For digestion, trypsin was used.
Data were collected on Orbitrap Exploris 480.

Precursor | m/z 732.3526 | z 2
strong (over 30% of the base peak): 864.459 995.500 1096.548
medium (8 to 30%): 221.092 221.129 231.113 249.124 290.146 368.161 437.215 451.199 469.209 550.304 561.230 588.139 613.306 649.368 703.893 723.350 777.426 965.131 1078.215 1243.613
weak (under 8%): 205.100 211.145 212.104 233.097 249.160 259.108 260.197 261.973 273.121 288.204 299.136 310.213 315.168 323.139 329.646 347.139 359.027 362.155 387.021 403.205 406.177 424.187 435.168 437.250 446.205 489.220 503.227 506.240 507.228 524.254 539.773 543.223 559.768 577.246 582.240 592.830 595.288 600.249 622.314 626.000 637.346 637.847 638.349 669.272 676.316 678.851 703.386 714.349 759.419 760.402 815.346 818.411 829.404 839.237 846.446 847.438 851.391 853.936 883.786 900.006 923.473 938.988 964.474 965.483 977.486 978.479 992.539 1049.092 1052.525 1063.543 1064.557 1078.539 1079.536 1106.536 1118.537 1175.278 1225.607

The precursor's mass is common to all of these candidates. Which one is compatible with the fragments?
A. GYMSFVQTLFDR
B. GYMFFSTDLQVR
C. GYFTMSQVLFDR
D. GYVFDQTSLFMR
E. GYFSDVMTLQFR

C, peptide GYFTMSQVLFDR. Matched b and y ions: 6 for A, 3 for B, 15 for C, 3 for D and 5 for E.

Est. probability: 99%
Peak annotations: 864.459 -> y7, 1096.548 -> y9, 995.500 -> y8, 550.304 -> y4, 437.215 -> y3, 649.368 -> y5, 777.426 -> y6, 1243.613 -> y10, 221.092 -> b2, 249.124 -> FT internal, 368.161 -> b3, 469.209 -> b4, 221.129 -> FT-CO internal, 451.199 -> b4-H2O, 723.350 -> precursor-H2O++, 613.306 -> y10-H2O++, 231.113 -> FT-H2O internal, 290.146 -> y2, 205.100 -> TM-CO internal, 760.402 -> y6-NH3, 1225.607 -> y10-H2O, 582.240 -> b5-H2O, 847.438 -> y7-NH3, 1079.536 -> y9-H2O M+1, 846.446 -> y7-H2O, 1078.539 -> y9-H2O, 669.272 -> b6-H2O, 622.314 -> y10++, 600.249 -> b5, 446.205 -> MSQV internal, 273.121 -> y2-NH3, 978.479 -> y8-NH3, 539.773 -> y9-H2O++, 977.486 -> y8-H2O, 759.419 -> y6-H2O, 815.346 -> b7, 315.168 -> SQV internal, 233.097 -> TM internal, 347.139 -> MSQ internal